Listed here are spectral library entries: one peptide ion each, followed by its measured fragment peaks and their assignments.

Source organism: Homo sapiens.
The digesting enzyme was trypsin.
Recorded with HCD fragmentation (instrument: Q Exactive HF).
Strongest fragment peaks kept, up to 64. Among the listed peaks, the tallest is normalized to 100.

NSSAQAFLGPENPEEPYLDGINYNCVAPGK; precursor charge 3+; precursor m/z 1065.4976
'301.186': 100 y3
'372.224': 36 y4
'965.447': 20 y9
'261.123': 18 a3
'213.031': 17
'1623.770': 16 y15
'1135.553': 16 y11
'819.393': 16 b8
'233.129': 15
'227.102': 15 int. PE
'1250.565': 15 y12
'802.376': 13 b8-NH3
'204.135': 13 y2
'489.234': 13 int. PYLD
'356.147': 13 int. PEE
'147.113': 13 y1
'851.405': 11 y8
'753.311': 10
'706.320': 9 b7
'341.146': 9 int. PEN
'688.340': 8 y7
'342.141': 8 b4-H2O
'859.397': 8 b9-NH3
'689.292': 7 b7-NH3
'866.392': 7
'398.164': 7 int. GPEN
'283.176': 7 y3-H2O
'488.213': 6 b5
'559.250': 6 b6
'1136.540': 6
'696.285': 6 int. PENPEE
'495.162': 6 int. NYNC
'2283.622': 6
'1078.543': 6 y10
'186.123': 6 y2-H2O
'471.299': 6 y5
'607.248': 5
'542.215': 5 b6-NH3
'773.912': 5
'566.715': 5
'202.082': 5 b2
'354.793': 5
'945.472': 5
'648.252': 5
'1698.557': 5
'226.587': 5
'130.087': 5 y1-NH3
'505.094': 5
'275.065': 5
Match probability: 99%

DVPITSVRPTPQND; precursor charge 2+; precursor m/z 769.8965
'183.149': 100 int. PI-CO
'1114.545': 65 y10
'211.144': 35 int. PI
'187.108': 31 a2
'473.197': 25 y4
'1013.495': 24 y9
'226.119': 24 int. PQ
'312.154': 23 b3
'1324.676': 19 y12
'926.475': 19
'827.392': 19 y7
'1097.518': 17 y10-NH3
'1084.661': 17
'312.192': 16 int. PIT
'301.186': 16
'244.166': 16
'248.087': 15 y2
'129.102': 15
'1363.964': 14
'852.481': 14
'303.733': 13
'226.738': 13
'279.201': 13
'241.689': 13
'136.076': 12
'799.079': 11
Match probability: 99%

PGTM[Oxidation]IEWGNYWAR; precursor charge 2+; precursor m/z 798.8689
'952.443': 100 y7
'1081.489': 88 y8
'766.363': 70 y6
'403.162': 51 b4
'1194.561': 46 y9
'256.129': 44 b3
'155.082': 40 b2
'175.120': 21 y1
'1277.601': 21 y10-CH4SO
'516.248': 20 b5
'339.166': 20 b4-CH4SO
'488.253': 19 a5
'159.092': 18 immonium W
'246.156': 18 y2
'1435.675': 17 y12-CH4SO
'238.119': 16 b3-H2O
'710.344': 14
'249.090': 13 int. TM[Oxidation]
'136.075': 12 immonium Y
'129.102': 11
'432.235': 11 y3
'695.356': 11
'351.206': 11
'936.393': 11
'558.172': 10
'231.081': 10 int. TM[Oxidation]-H2O
'890.384': 9
'464.732': 9
'399.967': 9
Match probability: 99%

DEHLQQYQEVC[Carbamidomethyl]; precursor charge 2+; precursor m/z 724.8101
'179.049': 100 y1
'129.102': 30
'278.116': 30 y2
'1319.601': 26
'1171.503': 25 b9
'162.022': 25
'751.335': 21 b6
'623.278': 20 b5
'136.076': 18 immonium Y
'214.393': 17
'914.392': 17 b7
'133.044': 16 immonium C(cam)
'1104.520': 15
'382.135': 13 b3
'175.119': 11
'1033.480': 10
'288.205': 9
'1042.460': 9 b8
'147.113': 9
'495.215': 9 b4
'110.072': 8 immonium H
'897.391': 8
'1117.025': 7
'292.128': 7 int. QY
'1032.495': 7
'201.123': 7
'116.017': 6
'359.939': 6
'216.098': 6
'904.437': 6
'176.320': 6
'1103.538': 5
'140.308': 5
'290.725': 5
'198.123': 5
'115.359': 5
Match probability: 99%

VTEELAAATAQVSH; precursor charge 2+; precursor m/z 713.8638
'213.161': 100
'360.139': 68 int. TEE
'784.389': 64 y8
'855.427': 55 y9
'312.155': 51 b3-H2O
'243.107': 49 y2
'968.470': 44
'642.320': 42 y6
'259.091': 40 int. EE
'156.077': 40 y1
'183.112': 36 b2-H2O
'201.123': 36 b2
'473.220': 34 int. TEEL
'120.081': 34
'231.097': 34 int. TE
'173.128': 33 a2
'129.103': 32
'459.206': 32 b4
'354.168': 29 int. EEL-H2O
'342.179': 28 y3
'639.983': 25
'372.178': 25 int. EEL
'1195.091': 24
'856.443': 24
'541.276': 23 y5
'303.699': 23
'470.239': 22 y4
'696.342': 22 y7-NH3
'241.082': 22 int. EE-H2O
'110.072': 21 immonium H
'342.131': 21 int. TEE-H2O
'434.341': 20
'243.134': 19 int. EL
'153.625': 19
'454.468': 19
'200.278': 18
Match probability: 99%

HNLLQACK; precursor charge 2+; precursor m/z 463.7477
'110.072': 100 immonium H
'252.109': 27 b2
'789.430': 27 y7
'129.102': 18 y1-H2O
'250.122': 16 y2
'147.113': 15 y1
'478.277': 14 b4
'321.159': 14 y3
'675.386': 14 y6
'130.086': 12 y1-NH3
'606.338': 12 b5
'365.194': 11 b3
'207.088': 10
'347.183': 9 b3-H2O
'235.083': 9 b2-NH3
'562.304': 7 y5
'449.217': 7 y4
'432.191': 7 y4-NH3
'341.218': 6 int. NLL
'228.135': 6 int. NL
'495.303': 5
'200.139': 5 int. NL-CO
'677.373': 5 b6
'232.112': 4 y2-H2O
'120.081': 4
'138.066': 4
'242.150': 3 int. LQ
'455.236': 3 p-NH3²⁺
'355.235': 3 int. LLQ
'780.385': 3 b7
'360.028': 3
'450.283': 3 a4
'800.394': 3
'224.114': 3 a2
'540.311': 3
'772.408': 3 y7-NH3
'431.208': 2 y4-H2O
'214.080': 2
'233.095': 2 y2-NH3
'589.313': 2 b5-NH3
'155.093': 2
'252.137': 2
'214.103': 2
'643.322': 2
'544.276': 2
'649.384': 2
'303.147': 2 y3-H2O
'313.189': 2 int. LQA
'235.106': 2
'801.381': 2
'426.271': 2 int. LLQA
'348.174': 1
'632.348': 1
'572.295': 1
'175.053': 1 int. AC
'129.066': 1
'660.347': 1 b6-NH3
'303.708': 1
'215.086': 1
'578.342': 1 a5
'240.144': 1
'855.013': 1
'337.198': 1 a3
'157.098': 1
Match probability: 99%